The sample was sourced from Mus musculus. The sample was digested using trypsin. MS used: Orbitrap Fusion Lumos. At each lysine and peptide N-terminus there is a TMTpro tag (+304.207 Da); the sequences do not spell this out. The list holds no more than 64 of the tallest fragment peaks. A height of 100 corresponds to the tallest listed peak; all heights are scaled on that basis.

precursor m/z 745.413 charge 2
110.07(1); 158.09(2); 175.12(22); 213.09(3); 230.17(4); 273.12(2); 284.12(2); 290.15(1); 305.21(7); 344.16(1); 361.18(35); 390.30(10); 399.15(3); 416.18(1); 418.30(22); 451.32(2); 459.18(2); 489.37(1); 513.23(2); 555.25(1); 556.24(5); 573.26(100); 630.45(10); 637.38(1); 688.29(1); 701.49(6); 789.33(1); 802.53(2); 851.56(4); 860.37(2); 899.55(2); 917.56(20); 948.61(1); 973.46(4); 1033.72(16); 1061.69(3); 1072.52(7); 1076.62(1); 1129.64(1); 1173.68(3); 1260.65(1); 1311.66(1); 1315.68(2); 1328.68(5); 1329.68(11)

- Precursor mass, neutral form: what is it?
  A neutral mass of 1488.811 Da follows from (m/z − 1.00728) × 2.

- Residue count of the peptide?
  It contains 11 residues.

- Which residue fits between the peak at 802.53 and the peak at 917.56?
  Peak-to-peak difference 115.03; matches aspartate (D), residue mass 115.03.

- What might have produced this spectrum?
  IVLATDPDADR
Est. probability: 0.99

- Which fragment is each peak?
  158.09 = y1-NH3 | 175.12 = y1 | 213.09 = internal DP | 273.12 = y2-NH3 | 284.12 = internal PDA | 290.15 = y2 | 305.21 = cleaved tag | 344.16 = y3-NH3 | 361.18 = y3 | 390.30 = a1 | 399.15 = internal DPDA | 418.30 = b1 | 459.18 = y4-NH3 | 489.37 = a2 | 555.25 = y5-H2O | 556.24 = y5-NH3 | 573.26 = y5 | 630.45 = b3 | 688.29 = y6 | 701.49 = b4 | 789.33 = y7 | 802.53 = b5 | 860.37 = y8 | 899.55 = b6-H2O | 917.56 = b6 | 973.46 = y9 | 1072.52 = y10 | 1129.64 = b8

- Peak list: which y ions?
  y1, y2, y3, y5, y6, y7, y8, y9 and y10.